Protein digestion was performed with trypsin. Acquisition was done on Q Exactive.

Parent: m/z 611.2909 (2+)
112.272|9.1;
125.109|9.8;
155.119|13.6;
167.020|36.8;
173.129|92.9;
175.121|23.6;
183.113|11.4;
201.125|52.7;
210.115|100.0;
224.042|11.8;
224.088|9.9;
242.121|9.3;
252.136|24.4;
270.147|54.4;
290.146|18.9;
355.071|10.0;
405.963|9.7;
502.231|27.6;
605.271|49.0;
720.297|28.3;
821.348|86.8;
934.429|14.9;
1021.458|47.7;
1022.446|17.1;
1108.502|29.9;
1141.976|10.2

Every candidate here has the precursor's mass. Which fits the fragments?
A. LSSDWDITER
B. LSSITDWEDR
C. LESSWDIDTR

Answer: B
Matching the b and y ions to the spectrum gives 5 for A, 9 for B and 2 for C.

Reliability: 0.99
Explained peaks: 173.129 is a2+, 175.121 is y1+, 183.113 is b2-H2O+, 201.125 is b2+, 270.147 is b3-H2O+, 290.146 is y2+, 502.231 is y8-H2O++, 605.271 is y4+, 720.297 is y5+, 821.348 is y6+, 934.429 is y7+, 1021.458 is y8+, 1108.502 is y9+